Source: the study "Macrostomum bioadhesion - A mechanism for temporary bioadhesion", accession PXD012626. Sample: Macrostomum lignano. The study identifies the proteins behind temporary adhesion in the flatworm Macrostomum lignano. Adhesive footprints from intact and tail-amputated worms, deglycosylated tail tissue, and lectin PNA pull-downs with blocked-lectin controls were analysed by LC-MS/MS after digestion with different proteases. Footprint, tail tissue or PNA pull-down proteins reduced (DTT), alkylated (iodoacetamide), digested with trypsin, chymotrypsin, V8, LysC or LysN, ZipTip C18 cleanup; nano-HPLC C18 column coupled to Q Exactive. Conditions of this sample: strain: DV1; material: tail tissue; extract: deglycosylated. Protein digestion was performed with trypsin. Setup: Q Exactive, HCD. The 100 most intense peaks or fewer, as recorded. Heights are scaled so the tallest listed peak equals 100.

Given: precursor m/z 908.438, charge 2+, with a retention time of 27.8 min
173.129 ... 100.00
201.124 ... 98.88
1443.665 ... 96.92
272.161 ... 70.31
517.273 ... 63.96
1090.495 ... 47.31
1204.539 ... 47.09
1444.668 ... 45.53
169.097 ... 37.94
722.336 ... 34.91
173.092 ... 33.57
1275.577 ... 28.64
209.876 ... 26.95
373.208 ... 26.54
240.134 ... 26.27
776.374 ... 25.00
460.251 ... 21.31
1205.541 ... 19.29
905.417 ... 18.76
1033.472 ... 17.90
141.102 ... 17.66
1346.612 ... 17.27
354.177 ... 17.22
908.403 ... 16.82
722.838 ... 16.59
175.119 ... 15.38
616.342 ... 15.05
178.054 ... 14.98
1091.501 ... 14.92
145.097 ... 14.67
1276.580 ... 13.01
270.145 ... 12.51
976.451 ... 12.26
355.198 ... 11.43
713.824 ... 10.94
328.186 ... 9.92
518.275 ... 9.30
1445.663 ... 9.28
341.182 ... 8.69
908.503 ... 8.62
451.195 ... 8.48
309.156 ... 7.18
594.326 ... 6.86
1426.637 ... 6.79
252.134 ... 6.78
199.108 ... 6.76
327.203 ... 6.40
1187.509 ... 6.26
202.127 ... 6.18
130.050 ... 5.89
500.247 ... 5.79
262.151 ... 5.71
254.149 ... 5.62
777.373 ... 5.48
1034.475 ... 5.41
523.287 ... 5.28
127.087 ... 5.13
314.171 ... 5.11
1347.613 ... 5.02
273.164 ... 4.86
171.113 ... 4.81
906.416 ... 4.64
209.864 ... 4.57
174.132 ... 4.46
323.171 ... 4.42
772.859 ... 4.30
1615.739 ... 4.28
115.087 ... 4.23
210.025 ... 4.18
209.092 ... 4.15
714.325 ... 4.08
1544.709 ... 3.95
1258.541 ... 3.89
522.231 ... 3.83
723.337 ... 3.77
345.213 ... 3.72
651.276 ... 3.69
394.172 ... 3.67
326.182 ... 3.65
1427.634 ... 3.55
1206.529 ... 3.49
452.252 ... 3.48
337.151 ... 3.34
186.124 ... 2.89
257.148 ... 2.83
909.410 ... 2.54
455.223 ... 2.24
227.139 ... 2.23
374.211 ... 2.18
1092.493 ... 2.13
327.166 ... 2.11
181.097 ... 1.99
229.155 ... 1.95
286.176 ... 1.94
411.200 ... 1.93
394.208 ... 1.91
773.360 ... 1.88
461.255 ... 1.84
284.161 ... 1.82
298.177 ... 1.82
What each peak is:
internal PA-28 141.102
internal AT-28 145.097
internal PA 169.097
internal TP-28 171.113
internal AT 173.092
a2 173.129
a2 13C 174.132
y1 175.119
internal TP-18 181.097
internal TP 199.108
b2 201.124
b2 13C 202.127
internal PAA 240.134
internal ATP-18 252.134
b3-18 254.149
y2 262.151
internal ATP 270.145
b3 272.161
b3 13C 273.164
internal IAT 286.176
internal ATPA 341.182
a4 345.213
internal PAAN 354.177
b4-18 355.198
b4 373.208
b4 13C 374.211
internal PAANG 411.200
b5-18 452.252
y4 460.251
y4 13C 461.255
y5-17 500.247
y5 517.273
y5 13C 518.275
b6-18 523.287
b7-18 594.326
y6 616.342
y15-17(2+) 713.824
y15-17(2+) 13C 714.325
y15(2+) 722.336
y15(2+) 13C 722.838
y15(2+) 13C2 723.337
y16(2+) 772.859
y16(2+) 13C 773.360
y7 776.374
y7 13C 777.373
y8 905.417
y8 13C 906.416
y9 976.451
y10 1033.472
y10 13C 1034.475
y11 1090.495
y11 13C 1091.501
y12-17 1187.509
y12 1204.539
y12 13C 1205.541
y13-17 1258.541
y13 1275.577
y13 13C 1276.580
y14 1346.612
y14 13C 1347.613
y15-17 1426.637
y15-17 13C 1427.634
y15 1443.665
y15 13C 1444.668
y15 13C2 1445.663
y16 1544.709
y17 1615.739
Call: SIATPAANGGAEC(cam)VGPTSR, confident, 99%
Modified residues: carbamidomethylation on C13
Formula: C73H122N24O28S
Theoretical neutral mass: 1814.8581 Da
Intensity explained: 87%
Bonds covered: 16 of 18
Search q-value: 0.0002